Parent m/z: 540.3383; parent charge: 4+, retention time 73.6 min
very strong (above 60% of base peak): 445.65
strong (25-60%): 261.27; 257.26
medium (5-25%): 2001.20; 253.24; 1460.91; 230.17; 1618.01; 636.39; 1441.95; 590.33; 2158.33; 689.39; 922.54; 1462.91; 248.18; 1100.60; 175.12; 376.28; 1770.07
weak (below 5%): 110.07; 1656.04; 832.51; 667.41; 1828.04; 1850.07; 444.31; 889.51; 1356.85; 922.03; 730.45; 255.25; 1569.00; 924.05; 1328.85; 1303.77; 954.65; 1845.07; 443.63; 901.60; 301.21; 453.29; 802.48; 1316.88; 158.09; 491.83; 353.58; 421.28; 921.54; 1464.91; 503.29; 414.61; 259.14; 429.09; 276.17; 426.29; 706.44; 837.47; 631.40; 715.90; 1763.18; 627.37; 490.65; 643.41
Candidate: [TMT6plex]-NK[TMT6plex]K[TMT6plex]PNSIVSNITR (confidence 90%)
Modifications: a TMT 6/10/11-plex tag on the N-terminus, a TMT 6/10/11-plex tag on K2 and a TMT 6/10/11-plex tag on K3
Monoisotopic mass: 2157.3202 Da
Precursor mass error: +1.8 ppm
Matched intensity: 19%
Bonds covered: 9 of 12
From protein: Dimethylargininase (MGAL_10B057303, A0A8B6D255)
Protein's organism: Mytilus galloprovincialis
Observed mass: 2157.324 Da
Order not fixed by the main ion series: N1-K3, P4-N5
Peak labels:
158.09 → y1-NH3
175.12 → y1
230.17 → intact tag
259.14 → y2-NH3
276.17 → y2
353.58 → b3^3
490.65 → b7^3
503.29 → y4
590.33 → y5
689.39 → y6
802.48 → y7
889.51 → y8
1100.60 → y10
1328.85 → a6
1356.85 → b6
1569.00 → b8
1656.04 → b9
1770.07 → b10
2158.33 → p

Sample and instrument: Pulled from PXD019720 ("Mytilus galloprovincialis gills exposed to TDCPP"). The analysed material came from Mytilus galloprovincialis. Experimental condition: run type: fraction series; material: gills; mixed conditions: control, solvent control (acetone) and TDCPP 10 µg/L at 7 and 28 days; extract: high pH reversed-phase peptide fraction; fraction: fraction 8. Digested with trypsin. Which instrument? LTQ Orbitrap Elite.